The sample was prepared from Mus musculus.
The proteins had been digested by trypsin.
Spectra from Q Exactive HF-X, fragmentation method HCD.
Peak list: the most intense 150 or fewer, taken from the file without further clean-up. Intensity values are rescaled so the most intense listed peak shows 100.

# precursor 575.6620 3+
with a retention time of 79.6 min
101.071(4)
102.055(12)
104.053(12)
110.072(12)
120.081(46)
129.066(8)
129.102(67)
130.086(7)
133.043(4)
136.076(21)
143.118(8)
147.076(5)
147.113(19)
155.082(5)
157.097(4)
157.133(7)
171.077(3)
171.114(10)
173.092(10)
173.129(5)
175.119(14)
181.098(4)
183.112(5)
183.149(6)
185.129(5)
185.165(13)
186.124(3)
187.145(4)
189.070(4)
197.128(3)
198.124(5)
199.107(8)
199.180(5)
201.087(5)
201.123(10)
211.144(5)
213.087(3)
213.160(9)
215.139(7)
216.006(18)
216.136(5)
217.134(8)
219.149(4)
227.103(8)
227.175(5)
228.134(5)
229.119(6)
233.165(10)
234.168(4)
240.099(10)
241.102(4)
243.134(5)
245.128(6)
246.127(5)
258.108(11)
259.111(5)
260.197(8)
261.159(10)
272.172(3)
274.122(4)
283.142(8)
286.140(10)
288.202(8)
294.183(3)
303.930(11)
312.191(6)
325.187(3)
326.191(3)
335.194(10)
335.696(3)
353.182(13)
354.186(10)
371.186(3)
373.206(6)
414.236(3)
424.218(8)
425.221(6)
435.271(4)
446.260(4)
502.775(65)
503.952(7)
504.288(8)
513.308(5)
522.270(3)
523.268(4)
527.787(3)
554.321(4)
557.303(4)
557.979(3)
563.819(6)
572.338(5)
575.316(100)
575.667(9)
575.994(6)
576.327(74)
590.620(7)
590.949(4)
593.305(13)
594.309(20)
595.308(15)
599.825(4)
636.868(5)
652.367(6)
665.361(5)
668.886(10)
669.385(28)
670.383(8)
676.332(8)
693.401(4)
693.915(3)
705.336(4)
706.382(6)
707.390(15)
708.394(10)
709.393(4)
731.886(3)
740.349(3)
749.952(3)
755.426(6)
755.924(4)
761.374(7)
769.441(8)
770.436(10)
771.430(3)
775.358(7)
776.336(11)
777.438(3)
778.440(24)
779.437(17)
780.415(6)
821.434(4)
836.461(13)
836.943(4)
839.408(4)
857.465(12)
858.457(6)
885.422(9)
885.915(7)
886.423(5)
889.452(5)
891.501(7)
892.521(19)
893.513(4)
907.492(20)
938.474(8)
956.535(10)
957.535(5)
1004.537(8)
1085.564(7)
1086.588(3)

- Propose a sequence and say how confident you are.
  KSPTLLEVSTPHFLR
Match confidence: high

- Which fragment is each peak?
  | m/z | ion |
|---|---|
| 175.119 | y1 |
| 288.202 | y2 |
| 435.271 | y3 |
| 572.338 | y4 |
| 669.385 | y5 |
| 335.194 | y5++ |
| 770.436 | y6 |
| 857.465 | y7 |
| 956.535 | y8 |
| 1085.564 | y9 |
| 599.825 | y10++ |
| 755.426 | y13++ |
| 503.952 | y13+++ |
| 216.136 | b2 |
| 157.097 | b3++ |
| 414.236 | b4 |
| 769.441 | b7 |
| 554.321 | y4-H2O |
| 652.367 | y5-NH3 |
| 198.124 | b2-H2O |
| 199.107 | b2-NH3 |
| 312.191 | b6-NH3++ |
| 575.667 | parent+++ |
| 286.140 | int. SPT |
| 102.055 | Imm-E |
| 110.072 | Imm-H |
| 120.081 | Imm-F |
| 335.696 | y5++ isotope |
| 504.288 | y13+++ isotope |
| 670.383 | y5 isotope |
| 755.924 | y13++ isotope |
| 957.535 | y8 isotope |